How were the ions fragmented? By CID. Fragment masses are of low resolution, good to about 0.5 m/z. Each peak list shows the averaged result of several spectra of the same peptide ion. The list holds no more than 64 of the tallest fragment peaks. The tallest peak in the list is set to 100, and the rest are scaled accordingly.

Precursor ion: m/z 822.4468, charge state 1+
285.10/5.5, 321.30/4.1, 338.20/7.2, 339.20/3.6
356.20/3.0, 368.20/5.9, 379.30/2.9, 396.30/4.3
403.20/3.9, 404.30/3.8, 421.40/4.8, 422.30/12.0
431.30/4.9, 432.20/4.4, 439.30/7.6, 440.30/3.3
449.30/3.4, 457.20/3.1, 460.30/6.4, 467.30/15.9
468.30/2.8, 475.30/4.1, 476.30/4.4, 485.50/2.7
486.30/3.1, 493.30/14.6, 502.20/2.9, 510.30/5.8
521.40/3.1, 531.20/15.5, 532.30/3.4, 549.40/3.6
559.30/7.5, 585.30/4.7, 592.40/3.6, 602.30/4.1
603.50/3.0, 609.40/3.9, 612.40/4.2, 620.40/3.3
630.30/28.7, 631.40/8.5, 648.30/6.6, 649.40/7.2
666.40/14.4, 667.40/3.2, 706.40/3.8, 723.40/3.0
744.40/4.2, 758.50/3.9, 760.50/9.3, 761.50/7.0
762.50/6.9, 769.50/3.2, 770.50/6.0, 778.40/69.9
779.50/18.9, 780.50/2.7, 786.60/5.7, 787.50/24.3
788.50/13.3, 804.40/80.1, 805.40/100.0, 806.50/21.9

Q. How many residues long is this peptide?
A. The peptide is 8 residues long.

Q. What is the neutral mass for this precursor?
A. That works out to 821.440 Da: (m/z − 1.00728) × 1.

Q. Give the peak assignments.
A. 422.30: y3-NH3, 467.30: b6-H2O, 468.30: b6-H2O 13C, 493.30: y4-NH3, 630.30: b7-H2O, 631.40: b7-H2O 13C, 666.40: y6, 667.40: y6 13C, 804.40: precursor-H2O, 805.40: precursor-NH3

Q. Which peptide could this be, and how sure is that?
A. VGGVATYR (confidence 0.99)

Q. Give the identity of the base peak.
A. You are looking at precursor-NH3 at m/z 805.40, which corresponds to the whole peptide after loss of ammonia.